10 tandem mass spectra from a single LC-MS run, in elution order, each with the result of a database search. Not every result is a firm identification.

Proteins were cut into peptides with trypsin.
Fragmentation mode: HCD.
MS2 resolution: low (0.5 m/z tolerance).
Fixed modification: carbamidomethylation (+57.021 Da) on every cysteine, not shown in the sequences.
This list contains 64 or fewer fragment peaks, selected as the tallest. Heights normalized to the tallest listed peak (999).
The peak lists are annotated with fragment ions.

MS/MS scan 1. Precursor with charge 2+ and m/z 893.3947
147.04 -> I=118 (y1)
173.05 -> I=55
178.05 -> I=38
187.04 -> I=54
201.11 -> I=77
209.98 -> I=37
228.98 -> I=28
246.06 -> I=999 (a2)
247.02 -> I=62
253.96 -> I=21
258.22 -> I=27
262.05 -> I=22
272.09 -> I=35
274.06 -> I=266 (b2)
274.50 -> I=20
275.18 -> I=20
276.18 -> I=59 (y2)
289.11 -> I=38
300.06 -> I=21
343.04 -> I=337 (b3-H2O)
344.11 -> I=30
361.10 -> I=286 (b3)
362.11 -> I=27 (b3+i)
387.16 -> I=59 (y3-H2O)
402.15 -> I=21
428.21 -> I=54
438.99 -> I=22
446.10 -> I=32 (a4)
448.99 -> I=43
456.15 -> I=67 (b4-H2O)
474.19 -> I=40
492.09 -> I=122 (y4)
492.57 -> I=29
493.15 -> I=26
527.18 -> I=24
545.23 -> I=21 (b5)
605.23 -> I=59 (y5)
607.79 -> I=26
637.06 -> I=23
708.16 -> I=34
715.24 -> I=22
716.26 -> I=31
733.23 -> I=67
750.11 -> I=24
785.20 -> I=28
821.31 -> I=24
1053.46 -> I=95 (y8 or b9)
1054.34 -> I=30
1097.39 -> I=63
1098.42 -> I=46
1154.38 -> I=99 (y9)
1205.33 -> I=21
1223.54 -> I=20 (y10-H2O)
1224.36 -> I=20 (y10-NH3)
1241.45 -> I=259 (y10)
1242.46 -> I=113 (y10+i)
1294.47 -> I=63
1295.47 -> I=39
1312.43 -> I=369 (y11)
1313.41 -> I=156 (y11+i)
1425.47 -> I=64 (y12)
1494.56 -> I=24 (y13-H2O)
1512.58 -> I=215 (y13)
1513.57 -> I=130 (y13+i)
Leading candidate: (+43.01)-MVSIASTCCQLSEEK
Estimated confidence: leaning, 80%

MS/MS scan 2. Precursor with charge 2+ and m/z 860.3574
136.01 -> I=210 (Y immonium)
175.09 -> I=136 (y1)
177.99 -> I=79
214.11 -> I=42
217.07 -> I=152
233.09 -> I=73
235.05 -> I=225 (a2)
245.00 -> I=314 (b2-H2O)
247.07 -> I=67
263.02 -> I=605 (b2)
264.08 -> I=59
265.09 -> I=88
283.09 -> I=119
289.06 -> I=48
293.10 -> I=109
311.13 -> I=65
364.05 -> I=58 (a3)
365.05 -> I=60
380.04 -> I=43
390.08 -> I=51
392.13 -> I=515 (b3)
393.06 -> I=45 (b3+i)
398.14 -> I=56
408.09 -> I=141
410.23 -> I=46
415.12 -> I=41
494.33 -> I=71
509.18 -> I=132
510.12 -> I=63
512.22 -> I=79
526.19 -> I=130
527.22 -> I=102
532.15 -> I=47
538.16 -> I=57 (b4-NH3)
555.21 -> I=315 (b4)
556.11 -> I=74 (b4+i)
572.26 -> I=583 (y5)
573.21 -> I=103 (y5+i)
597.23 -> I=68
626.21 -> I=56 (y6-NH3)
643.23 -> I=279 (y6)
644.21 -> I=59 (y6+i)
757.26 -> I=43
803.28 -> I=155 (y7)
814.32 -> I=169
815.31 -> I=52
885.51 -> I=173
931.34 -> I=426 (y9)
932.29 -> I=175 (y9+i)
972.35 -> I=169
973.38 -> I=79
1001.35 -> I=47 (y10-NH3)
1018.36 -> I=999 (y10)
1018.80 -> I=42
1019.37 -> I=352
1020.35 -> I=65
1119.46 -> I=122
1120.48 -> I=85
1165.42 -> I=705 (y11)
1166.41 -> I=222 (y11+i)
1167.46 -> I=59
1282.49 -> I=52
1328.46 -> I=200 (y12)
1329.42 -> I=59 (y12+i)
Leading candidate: FDEYFSAGCAPGS(+27.99)QR
Estimated confidence: leaning, 75%

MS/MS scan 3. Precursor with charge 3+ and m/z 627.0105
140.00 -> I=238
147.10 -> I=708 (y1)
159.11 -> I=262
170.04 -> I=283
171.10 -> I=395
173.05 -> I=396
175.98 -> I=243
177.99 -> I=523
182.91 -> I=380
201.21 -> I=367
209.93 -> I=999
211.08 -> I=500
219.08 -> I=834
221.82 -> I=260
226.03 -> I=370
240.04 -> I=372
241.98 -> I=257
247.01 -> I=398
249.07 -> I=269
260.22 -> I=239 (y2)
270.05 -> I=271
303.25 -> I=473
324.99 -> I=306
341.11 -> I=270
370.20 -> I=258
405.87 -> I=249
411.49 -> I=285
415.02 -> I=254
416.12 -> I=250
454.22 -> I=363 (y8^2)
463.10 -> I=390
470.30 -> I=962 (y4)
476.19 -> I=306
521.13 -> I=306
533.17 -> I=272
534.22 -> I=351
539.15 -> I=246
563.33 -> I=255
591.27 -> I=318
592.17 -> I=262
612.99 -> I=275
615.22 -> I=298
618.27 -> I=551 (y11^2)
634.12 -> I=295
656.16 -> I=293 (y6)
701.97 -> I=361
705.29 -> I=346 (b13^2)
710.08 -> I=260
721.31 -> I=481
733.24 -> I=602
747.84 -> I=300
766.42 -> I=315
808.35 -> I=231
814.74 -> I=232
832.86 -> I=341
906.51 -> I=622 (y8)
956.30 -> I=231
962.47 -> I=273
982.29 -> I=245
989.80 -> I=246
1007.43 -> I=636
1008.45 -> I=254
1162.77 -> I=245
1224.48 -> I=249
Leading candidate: KEGETVTEVIHGEPIIK
Estimated confidence: tentative, 45%

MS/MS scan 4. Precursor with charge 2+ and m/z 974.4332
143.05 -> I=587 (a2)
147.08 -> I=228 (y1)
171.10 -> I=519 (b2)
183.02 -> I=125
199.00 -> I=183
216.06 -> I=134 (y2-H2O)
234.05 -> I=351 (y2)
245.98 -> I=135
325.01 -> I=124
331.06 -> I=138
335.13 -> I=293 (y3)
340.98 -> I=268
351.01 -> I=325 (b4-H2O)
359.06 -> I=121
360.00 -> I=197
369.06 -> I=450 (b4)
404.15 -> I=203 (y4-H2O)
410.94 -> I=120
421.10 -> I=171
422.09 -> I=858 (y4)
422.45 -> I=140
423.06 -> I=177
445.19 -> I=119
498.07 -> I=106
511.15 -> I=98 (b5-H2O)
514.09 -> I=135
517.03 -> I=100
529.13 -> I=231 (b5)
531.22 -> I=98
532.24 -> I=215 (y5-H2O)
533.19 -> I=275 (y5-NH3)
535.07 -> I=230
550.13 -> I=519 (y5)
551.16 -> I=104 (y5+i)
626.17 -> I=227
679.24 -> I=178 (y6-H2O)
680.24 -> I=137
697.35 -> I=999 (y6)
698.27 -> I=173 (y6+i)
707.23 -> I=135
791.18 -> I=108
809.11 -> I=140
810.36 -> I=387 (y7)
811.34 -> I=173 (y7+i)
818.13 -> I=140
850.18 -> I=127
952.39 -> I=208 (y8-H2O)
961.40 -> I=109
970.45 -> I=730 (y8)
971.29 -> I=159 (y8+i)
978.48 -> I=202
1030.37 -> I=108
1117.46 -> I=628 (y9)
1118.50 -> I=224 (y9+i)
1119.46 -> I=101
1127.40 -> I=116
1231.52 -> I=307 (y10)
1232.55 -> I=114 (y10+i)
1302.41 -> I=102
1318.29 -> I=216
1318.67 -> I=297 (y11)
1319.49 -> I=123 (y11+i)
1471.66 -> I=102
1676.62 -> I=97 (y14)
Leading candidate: AVTD(-18.01)CTSNFCLFQSTSK
Estimated confidence: leaning, 80%
Could also be: AVT(-18.01)DCTSNFCLFQSTSK [doubtful, 10%]

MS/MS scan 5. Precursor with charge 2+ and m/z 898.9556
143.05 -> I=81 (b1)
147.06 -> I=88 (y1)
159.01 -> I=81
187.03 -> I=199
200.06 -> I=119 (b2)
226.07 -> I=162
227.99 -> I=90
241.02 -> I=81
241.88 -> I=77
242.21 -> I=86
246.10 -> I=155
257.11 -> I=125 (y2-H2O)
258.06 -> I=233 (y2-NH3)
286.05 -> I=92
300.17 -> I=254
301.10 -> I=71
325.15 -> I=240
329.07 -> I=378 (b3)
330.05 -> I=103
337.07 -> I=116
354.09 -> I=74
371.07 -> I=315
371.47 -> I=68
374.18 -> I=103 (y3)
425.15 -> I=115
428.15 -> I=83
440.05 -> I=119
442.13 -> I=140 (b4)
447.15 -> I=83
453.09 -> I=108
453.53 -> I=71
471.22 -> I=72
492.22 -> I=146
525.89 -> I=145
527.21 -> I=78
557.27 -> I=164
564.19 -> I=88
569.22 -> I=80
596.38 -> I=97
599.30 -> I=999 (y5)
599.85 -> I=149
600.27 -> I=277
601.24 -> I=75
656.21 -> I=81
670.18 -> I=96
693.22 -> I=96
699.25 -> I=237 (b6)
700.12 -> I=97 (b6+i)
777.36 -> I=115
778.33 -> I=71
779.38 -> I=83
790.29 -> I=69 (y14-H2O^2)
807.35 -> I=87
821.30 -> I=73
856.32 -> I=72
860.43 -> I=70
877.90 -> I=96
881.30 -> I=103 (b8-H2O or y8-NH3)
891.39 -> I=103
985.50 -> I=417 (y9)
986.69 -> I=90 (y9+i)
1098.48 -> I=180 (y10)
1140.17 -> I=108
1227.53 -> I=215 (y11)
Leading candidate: (+43.01)-VGELQELSPSDPQVQK
Estimated confidence: fairly confident, 85%
Modified residues: carbamylation on the N-terminus | Chemical formula: C76H125N21O29 | Order not fixed by the main ion series: S8-D11, P12-Q13, V14-Q15

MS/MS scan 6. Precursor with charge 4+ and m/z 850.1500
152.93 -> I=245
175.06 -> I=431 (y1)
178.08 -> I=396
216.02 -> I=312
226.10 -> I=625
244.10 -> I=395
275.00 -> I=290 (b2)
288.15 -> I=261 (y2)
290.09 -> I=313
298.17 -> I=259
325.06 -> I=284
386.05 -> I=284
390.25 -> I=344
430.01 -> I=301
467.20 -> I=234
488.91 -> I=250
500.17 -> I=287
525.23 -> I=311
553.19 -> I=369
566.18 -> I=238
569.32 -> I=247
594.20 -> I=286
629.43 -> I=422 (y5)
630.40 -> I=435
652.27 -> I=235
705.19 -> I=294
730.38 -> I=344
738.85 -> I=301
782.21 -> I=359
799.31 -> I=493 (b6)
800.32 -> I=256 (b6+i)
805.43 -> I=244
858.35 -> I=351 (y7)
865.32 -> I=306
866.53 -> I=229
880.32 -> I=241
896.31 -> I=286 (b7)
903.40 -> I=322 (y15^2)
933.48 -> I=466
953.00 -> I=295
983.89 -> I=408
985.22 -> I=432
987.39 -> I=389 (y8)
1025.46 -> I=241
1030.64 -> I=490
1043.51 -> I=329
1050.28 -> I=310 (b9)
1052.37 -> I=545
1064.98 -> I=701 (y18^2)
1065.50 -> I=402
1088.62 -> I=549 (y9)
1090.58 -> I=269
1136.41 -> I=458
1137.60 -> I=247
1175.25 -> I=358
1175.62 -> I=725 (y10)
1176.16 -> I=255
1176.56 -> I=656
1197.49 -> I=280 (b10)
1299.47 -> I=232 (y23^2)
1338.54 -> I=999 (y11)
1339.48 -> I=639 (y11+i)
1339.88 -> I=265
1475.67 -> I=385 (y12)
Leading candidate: NCVQHCPPGFAPQVLDTHYSTENDVEIIR with an M+1 precursor
Estimated confidence: confident, 99%
Modified residues: only the fixed ones | Chemical formula: C146H222N42O48S2 | Order not fixed by the main ion series: N1-C2, V3-C6, P8-G9, P12-V14, L15-T17, N23-D24, V25-I27

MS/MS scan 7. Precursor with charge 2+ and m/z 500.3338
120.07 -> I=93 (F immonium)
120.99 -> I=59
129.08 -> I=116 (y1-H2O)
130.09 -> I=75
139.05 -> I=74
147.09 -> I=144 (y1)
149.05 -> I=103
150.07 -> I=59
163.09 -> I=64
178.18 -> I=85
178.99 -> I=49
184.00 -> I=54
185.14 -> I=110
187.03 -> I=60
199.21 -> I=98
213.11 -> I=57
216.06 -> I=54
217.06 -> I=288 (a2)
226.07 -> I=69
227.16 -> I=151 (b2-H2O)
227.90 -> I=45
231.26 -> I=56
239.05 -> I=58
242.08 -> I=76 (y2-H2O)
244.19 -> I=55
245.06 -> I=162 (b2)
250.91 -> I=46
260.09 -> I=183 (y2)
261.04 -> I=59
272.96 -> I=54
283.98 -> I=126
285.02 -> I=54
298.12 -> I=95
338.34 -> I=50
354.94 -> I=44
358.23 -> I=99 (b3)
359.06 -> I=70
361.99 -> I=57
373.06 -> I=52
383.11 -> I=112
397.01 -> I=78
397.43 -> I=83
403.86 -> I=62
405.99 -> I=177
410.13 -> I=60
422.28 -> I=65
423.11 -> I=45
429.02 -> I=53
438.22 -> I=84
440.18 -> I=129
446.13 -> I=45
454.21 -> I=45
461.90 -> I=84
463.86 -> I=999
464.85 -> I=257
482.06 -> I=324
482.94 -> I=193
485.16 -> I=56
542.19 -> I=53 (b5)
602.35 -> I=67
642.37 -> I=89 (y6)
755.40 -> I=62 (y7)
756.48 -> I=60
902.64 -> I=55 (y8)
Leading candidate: PFLIAVVLK
Estimated confidence: confident, 99%
Modified residues: none | Chemical formula: C51H86N10O10 | Order not fixed by the main ion series: I4-A5

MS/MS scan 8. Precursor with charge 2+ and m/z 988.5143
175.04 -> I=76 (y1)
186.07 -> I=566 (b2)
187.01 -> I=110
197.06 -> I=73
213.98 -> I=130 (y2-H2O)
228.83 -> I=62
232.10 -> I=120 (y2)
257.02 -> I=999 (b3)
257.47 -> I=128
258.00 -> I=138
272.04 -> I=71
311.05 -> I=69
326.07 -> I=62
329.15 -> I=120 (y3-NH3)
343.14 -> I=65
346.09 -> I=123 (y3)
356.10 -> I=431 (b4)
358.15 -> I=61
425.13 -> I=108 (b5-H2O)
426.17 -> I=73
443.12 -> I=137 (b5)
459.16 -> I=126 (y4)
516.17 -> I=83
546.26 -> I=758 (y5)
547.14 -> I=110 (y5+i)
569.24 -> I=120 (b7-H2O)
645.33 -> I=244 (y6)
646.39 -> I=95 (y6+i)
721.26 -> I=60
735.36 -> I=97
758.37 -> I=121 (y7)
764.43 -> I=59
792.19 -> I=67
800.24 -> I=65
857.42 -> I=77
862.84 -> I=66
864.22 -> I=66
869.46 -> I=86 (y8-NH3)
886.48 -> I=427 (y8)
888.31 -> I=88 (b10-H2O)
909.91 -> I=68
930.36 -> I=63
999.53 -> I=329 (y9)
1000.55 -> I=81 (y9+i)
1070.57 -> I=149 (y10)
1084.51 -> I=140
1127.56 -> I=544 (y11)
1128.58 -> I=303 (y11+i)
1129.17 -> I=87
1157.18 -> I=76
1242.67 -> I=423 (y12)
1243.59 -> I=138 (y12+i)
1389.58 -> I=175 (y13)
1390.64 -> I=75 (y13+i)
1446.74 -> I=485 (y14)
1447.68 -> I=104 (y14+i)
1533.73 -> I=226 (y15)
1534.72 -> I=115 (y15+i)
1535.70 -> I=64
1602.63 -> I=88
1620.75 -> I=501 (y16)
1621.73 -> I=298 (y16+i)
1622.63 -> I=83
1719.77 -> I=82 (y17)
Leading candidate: (+43.01)-AAAVSSGFDGAIQLVSLNGR
Estimated confidence: fairly confident, 85%
Modified residues: carbamylation on the N-terminus | Chemical formula: C84H138N26O29 | Order not fixed by the main ion series: A1-A2

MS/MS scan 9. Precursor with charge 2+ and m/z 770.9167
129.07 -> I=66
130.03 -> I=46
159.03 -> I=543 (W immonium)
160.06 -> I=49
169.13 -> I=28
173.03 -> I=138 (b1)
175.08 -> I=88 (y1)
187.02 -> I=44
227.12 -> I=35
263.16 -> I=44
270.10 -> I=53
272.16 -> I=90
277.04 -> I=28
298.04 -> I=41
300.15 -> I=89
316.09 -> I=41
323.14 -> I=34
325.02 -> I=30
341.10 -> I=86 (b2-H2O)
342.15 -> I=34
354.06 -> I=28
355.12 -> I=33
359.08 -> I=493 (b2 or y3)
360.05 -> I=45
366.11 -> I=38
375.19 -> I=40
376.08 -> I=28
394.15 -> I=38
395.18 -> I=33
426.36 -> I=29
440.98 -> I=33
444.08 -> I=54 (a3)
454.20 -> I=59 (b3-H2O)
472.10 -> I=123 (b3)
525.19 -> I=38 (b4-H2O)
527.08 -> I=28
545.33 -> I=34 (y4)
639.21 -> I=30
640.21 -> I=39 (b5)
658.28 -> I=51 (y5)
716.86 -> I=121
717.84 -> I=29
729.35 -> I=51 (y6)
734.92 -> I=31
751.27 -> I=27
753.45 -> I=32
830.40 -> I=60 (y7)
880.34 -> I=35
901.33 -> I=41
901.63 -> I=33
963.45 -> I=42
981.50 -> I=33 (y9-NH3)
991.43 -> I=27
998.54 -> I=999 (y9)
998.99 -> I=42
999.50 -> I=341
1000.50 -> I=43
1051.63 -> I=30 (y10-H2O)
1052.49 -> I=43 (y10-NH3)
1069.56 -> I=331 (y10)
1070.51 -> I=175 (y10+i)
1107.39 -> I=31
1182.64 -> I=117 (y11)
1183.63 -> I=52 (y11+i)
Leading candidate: (+43.01)-EWIAPATAIWIAR
Estimated confidence: tentative, 45%

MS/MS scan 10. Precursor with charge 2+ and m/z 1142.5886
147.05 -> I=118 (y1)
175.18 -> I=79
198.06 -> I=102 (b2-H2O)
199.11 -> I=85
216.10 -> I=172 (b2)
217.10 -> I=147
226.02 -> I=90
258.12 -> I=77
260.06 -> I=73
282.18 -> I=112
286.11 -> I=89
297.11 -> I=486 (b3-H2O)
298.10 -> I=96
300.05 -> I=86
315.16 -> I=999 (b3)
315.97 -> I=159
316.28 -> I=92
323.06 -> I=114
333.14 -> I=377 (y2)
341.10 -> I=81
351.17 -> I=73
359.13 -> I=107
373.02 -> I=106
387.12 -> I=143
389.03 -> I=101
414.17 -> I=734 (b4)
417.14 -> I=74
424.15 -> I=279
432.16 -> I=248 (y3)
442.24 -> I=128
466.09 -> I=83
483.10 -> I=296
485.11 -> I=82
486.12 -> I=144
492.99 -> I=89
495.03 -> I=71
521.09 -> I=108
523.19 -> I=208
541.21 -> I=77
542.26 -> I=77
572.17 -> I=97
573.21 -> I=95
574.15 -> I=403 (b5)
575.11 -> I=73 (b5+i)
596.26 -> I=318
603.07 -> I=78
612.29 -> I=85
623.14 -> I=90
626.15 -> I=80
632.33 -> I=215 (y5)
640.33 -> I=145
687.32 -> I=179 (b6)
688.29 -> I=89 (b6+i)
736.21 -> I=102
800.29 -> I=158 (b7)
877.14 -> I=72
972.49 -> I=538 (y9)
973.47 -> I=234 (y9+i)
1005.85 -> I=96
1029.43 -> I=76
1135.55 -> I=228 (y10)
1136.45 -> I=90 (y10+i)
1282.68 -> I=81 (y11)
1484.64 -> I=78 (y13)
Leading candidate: (+43.01)-ATVVCLISDFYPGSVTVVWK
Estimated confidence: fairly confident, 90%
Modified residues: carbamylation on the N-terminus | Chemical formula: C106H162N24O30S | Order not fixed by the main ion series: A1-T2, S8-D9, P12-V15, T16-V17